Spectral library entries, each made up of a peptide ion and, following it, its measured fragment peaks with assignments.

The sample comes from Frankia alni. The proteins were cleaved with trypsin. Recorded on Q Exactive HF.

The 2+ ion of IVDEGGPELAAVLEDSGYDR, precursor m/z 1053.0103
147.112 2
155.080 3 internal-GP
175.119 31 y1
185.165 35 a2
187.070 2 internal-EG
199.107 2 internal-PE-CO
204.086 2
213.160 19 b2
215.101 4 internal-VD
226.117 2
227.102 16 internal-PE
227.173 6
228.132 5
243.132 2 internal-EL
244.129 5
245.076 12 internal-DE
284.122 7 internal-GPE
290.143 6 y2
302.097 12 internal-DEG
311.169 5
328.187 22 b3
329.183 3
340.187 14 internal-PEL
341.143 5 internal-EGGP
344.143 6 internal-VDE
359.120 10 internal-DEGG
387.185 3
401.164 3 internal-VDEG
411.219 6
415.177 5
429.232 5 a4
444.205 5
452.173 8
454.223 3
457.227 3 b4
458.183 2
468.240 3
472.198 7
482.255 3
510.232 13 y4
514.246 2 b5
525.261 5
526.254 2
543.269 8
565.253 6
567.200 3
569.380 18
570.376 3
571.270 5 b6
581.322 3
583.266 5
585.212 5
596.296 5
597.263 53 y5
636.304 2
680.286 4
684.277 3
698.293 8
712.288 31 y6
734.315 3
751.334 3
767.872 2 y14++
768.364 6
769.345 8
779.348 6 b8-H2O
797.357 11 b8
840.376 3
841.332 38 y7
868.400 5
882.445 5
892.430 2 b9-H2O
910.438 7 b9
915.966 5
939.428 3
947.988 10
953.453 2
954.418 93 y8
956.407 7
963.483 3 b10-H2O
981.475 6 b10
1035.496 3
1055.464 5
1124.522 83 y10
1126.508 7
1152.576 2
1177.544 3 y11-H2O
1195.561 100 y11
1308.646 33 y12
1310.628 7
1419.650 5
1437.650 7
1516.703 2 y14-H2O
1534.743 56 y14
1537.794 2
1591.756 29 y15
1593.728 6
1648.791 35 y16
1777.792 5
1892.867 14 y18
1893.842 11
Match confidence: high, 99%

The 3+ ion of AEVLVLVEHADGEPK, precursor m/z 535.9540
120.081 9
129.102 18 y1-H2O
130.065 5
130.086 1 y1-NH3
136.075 4
143.118 7
147.112 9 y1
149.045 2
155.081 21
159.091 6
167.056 8
171.113 5
173.092 70 a2
173.128 6
175.119 7
183.112 2
185.165 53 internal-VL-CO
187.107 2 y3++
201.087 100 b2
201.119 10
213.160 67 internal-VL
215.138 2
215.232 2
226.155 10 y2-H2O
229.117 7 internal-EV
239.094 5
244.165 56 y2
267.109 2 internal-EH
267.205 2
272.161 4 a3
281.050 2
284.197 2
299.061 39
300.155 26 b3
312.228 19 internal-VLV
324.131 2 internal-HAD
324.189 2 internal-EVL-H2O
326.243 9 internal-LVL
326.692 2
342.202 4 internal-EVL
347.202 5
355.196 1 y3-H2O
359.028 5
366.175 2 internal-VEH
377.179 10 y7++
397.318 2
413.238 4 b4
415.036 15
425.310 6 internal-VLVL
430.230 12 y4
432.694 6 y8-H2O++
441.266 2 internal-EVLV
441.700 7 y8++
460.286 5
479.258 2 internal-LVEH
491.234 13 y9++
503.104 4
510.192 12
545.256 5 y5
547.778 35 y10++
550.296 2
575.314 8
578.327 1
588.308 1 y11-H2O++
597.311 26 y11++
616.293 13 y6
619.834 4
621.221 2
633.345 1
639.235 10
646.352 5
649.365 1
653.852 17 y12++
665.324 2
674.380 5
691.401 1
703.385 8 y13++
710.313 1
738.309 8
744.399 4
748.392 4
749.382 2
753.351 21 y7
764.396 3
787.461 6
827.428 2
851.389 13
864.380 5 y8-H2O
865.373 1 y8-NH3
877.479 1
882.396 26 y8
883.388 8
897.435 1
900.550 1
950.464 8
981.461 26 y9
1063.541 7
1094.545 20 y10
1162.607 4
1193.611 8 y11
Match confidence: high, 99%